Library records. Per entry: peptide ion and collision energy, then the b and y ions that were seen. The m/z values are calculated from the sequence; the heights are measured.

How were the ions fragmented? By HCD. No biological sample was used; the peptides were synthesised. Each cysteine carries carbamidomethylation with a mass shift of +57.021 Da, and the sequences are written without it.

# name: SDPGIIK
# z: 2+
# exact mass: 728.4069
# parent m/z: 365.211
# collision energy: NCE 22
peak_mz    intensity  annotation
--------------------------------
147.113    20         y1
203.066    360        b2
260.197    40         y2
264.181    649        y5 2+
321.695    10         y6 2+
430.302    50         y4
527.355    999        y5
642.382    20         y6

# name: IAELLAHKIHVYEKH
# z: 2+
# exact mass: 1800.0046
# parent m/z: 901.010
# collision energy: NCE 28
peak_mz    intensity  annotation
--------------------------------
156.077    509        y1
185.128    50         b2
284.172    140        y2
314.171    150        b3
413.214    90         y3
427.255    170        b4
540.339    50         b5
576.278    130        y4
595.825    20         y9 2+
611.376    50         b6
613.374    20         b11 2+
631.344    50         y10 2+
675.346    80         y5
687.886    70         y11 2+
694.906    60         b12 2+
744.428    110        y12 2+
748.435    80         b7
759.427    240        b13 2+
808.949    40         y13 2+
812.405    130        y6
823.475    999        b14 2+
844.468    50         y14 2+
876.530    130        b8
925.489    100        y7
989.614    110        b9
1053.584   90         y8
1126.673   70         b10
1190.643   170        y9
1225.742   190        b11
1261.680   140        y10
1374.764   50         y11
1388.805   60         b12
1517.848   110        b13
1645.942   150        b14

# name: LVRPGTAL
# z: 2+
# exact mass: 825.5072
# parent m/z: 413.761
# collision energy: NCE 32
peak_mz    intensity  annotation
--------------------------------
132.102    999        y1
203.139    280        y2
213.160    110        b2
262.171    10         b5 2+
304.187    40         y3
312.695    40         b6 2+
348.214    30         b7 2+
369.261    460        b3
458.261    120        y5
523.335    190        b5
614.362    829        y6
624.383    769        b6
695.420    729        b7
713.430    500        y7

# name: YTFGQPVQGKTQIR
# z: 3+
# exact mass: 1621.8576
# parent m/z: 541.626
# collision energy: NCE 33
peak_mz    intensity  annotation
--------------------------------
175.119    60         y1
265.118    200        b2
288.203    20         y2
351.716    10         y6 2+
415.746    80         y7 2+
416.262    50         y3
465.280    60         y8 2+
513.806    999        y9 2+
517.309    110        y4
577.836    20         y10 2+
606.346    220        y11 2+
645.404    30         y5
679.881    330        y12 2+
702.426    230        y6
730.404    100        y13 2+
830.484    200        y7
929.553    50         y8
1026.605   390        y9
1211.686   10         y11

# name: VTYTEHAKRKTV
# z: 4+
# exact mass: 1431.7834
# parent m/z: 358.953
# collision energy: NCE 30
peak_mz    intensity  annotation
--------------------------------
110.071    110        imm(H)
118.086    10         y1
201.123    40         b2
219.134    20         y2
347.229    20         y3
351.735    40         y6 2+
411.563    30         y10 3+
420.264    579        y7 2+
439.242    40         b11 3+
484.785    140        y8 2+
503.330    60         y4
535.309    999        y9 2+
607.836    100        b10 2+
616.841    300        y10 2+
631.425    130        y5
702.462    240        y6
839.521    90         y7
968.564    20         y8

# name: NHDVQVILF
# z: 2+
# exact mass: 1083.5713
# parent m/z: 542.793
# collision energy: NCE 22
peak_mz    intensity  annotation
--------------------------------
166.086    250        y1
279.170    500        y2
297.635    20         b5 2+
347.169    190        b6 2+
392.254    30         y3
403.711    619        b7 2+
460.253    210        b8 2+
466.204    30         b4
594.263    90         b5
693.331    609        b6
806.416    999        b7
919.500    230        b8

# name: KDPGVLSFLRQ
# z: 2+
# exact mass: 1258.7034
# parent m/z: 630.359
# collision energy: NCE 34
peak_mz    intensity  annotation
--------------------------------
147.076    80         y1
244.129    380        b2
303.178    50         y2
341.182    80         b3
398.203    20         b4
416.262    60         y3
497.272    90         b5
508.798    619        y9 2+
557.324    30         b10 2+
563.330    110        y4
566.311    40         y10 2+
610.356    30         b6
650.362    470        y5
763.446    579        y6
862.515    120        y7
919.536    250        y8
1016.589   999        y9
1131.616   150        y10

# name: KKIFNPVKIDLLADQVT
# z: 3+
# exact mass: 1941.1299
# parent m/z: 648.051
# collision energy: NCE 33
peak_mz    intensity  annotation
--------------------------------
120.066    879        y1
129.102    739        b2 2+
219.134    400        y2
257.197    160        b2
347.193    20         y3
364.726    100        b6 2+
370.281    180        b3
414.261    60         b7 2+
478.308    40         b8 2+
517.350    130        b4
534.850    80         b9 2+
592.364    250        b10 2+
631.393    400        b5
648.906    799        b11 2+
705.448    929        b12 2+
728.445    40         b6
740.966    809        b13 2+
798.480    919        b14 2+
827.514    270        b7
862.509    999        b15 2+
912.043    80         b16 2+
955.609    80         b8
1068.693   70         b9
1183.720   40         b10
1296.804   30         b11
1409.888   20         b12

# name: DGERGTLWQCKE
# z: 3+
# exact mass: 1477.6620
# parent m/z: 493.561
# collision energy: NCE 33
peak_mz    intensity  annotation
--------------------------------
148.060    190        y1
173.056    30         b2
276.155    320        y2
282.626    30         y4 2+
308.638    50         b6 2+
375.666    110        y5 2+
436.186    619        y3
515.221    50         b5
522.249    20         b9 2+
564.245    330        y4
616.269    689        b6
653.814    20         y10 2+
682.325    20         y11 2+
729.353    999        b7
750.324    320        y5
863.408    20         y6
915.432    120        b8
1043.490   20         b9

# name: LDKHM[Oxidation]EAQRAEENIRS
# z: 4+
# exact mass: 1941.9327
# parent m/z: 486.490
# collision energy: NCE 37
peak_mz    intensity  annotation
--------------------------------
106.050    41         y1
229.118    122        b2
247.640    41         b4 2+
262.151    102        y2
375.235    122        y3
421.197    20         b7 2+
487.754    82         y8 2+
489.278    245        y4
494.272    41         b4
523.576    82         b13 3+
529.583    816        y13 3+
551.784    265        y9 2+
561.270    61         b14 3+
572.281    285        y14 3+
587.302    775        y10 2+
610.623    469        y15 3+
618.321    224        y5
651.823    999        y11 2+
663.317    41         b11 2+
725.341    449        y12 2+
747.363    102        y6
784.860    41         b13 2+
793.871    326        y13 2+
818.400    163        y7

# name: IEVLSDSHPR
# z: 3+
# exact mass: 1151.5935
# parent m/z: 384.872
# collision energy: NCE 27
peak_mz    intensity  annotation
--------------------------------
175.119    60         y1
205.119    20         y3 2+
243.134    390        b2
248.635    100        y4 2+
272.172    340        y2
306.148    40         y5 2+
342.202    50         b3
349.664    300        y6 2+
406.206    470        y7 2+
409.231    80         y3
455.741    220        y8 2+
496.263    300        y4
520.262    70         y9 2+
542.318    50         b5
611.290    220        y5
698.322    999        y6
811.406    380        y7
910.474    10         y8

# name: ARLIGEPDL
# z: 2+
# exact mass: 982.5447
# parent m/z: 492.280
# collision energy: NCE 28
peak_mz    intensity  annotation
--------------------------------
132.102    150        y1
228.146    20         b2
247.129    40         y2
320.692    10         b6 2+
341.230    30         b3
344.182    549        y3
369.219    20         b7 2+
454.314    170        b4
511.335    70         b5
640.378    999        b6
852.457    340        b8

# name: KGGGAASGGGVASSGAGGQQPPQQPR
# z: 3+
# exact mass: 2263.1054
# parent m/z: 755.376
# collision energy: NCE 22
peak_mz    intensity  annotation
--------------------------------
272.172    314        y2
361.701    942        y6 2+
400.230    114        y3
425.730    57         y7 2+
435.725    57         b12 2+
489.759    29         y8 2+
518.270    57         y9 2+
546.781    86         y10 2+
551.268    57         b15 2+
586.786    114        b16 2+
610.810    57         y12 2+
615.297    57         b17 2+
625.342    86         y5
643.808    29         b18 2+
654.326    29         y13 2+
707.837    200        b19 2+
722.394    999        y6
733.361    29         y15 2+
771.866    942        b20 2+
799.406    86         b11
820.393    57         b21 2+
850.453    143        y7
870.443    86         b12
932.948    114        b23 2+
957.475    57         b13
996.978    314        b24 2+
1035.533   29         y9
1044.507   57         b14
1092.554   114        y10
1101.528   57         b15
1172.565   114        b16
1220.613   57         y12
1229.587   57         b17
1286.608   29         b18
1414.667   57         b19
1542.725   257        b20